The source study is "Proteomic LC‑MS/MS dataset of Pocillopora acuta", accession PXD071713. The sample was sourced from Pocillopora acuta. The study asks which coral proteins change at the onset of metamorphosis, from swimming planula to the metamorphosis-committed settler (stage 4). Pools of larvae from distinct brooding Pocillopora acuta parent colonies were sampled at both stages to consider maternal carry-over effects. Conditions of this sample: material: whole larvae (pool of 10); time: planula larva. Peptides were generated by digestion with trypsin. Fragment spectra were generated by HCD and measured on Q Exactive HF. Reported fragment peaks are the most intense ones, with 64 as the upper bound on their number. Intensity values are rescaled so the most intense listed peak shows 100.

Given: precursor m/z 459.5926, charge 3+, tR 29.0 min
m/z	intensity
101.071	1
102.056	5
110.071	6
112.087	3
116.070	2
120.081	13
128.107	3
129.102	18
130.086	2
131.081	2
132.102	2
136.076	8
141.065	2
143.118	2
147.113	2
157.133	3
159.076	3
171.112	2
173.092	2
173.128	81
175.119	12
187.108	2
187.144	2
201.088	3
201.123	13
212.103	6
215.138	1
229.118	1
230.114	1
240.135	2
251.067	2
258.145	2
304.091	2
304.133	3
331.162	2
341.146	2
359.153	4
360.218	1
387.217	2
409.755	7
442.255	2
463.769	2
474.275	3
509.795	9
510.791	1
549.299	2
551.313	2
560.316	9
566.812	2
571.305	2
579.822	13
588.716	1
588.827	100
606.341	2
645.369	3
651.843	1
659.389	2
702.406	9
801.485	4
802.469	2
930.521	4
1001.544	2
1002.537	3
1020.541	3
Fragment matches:
101.071  imm(Q)
102.056  imm(E)
112.087  imm(R-17)
120.081  imm(F)
131.081  int GT-28
141.065  int GT-18
143.118  int LG-28
159.076  int GT
171.112  int LG
173.092  int TA
173.128  a2
175.119  y1
201.088  int AE
201.123  b2
212.103  int GTA-18
229.118  int EV
230.114  int GTA
240.135  b3-18
258.145  b3
359.153  int GTAE
360.218  y5^2
409.755  y6^2
442.255  y3-17
474.275  y7^2
509.795  y8^2
551.313  y9-18^2
560.316  y9^2
579.822  y10-18^2
588.827  y10^2
606.341  y4
645.369  y11^2
702.406  y5-17
930.521  y7-17
1001.544  y8-17
Proposed sequence: SLGTAEVIFQRR (very strong)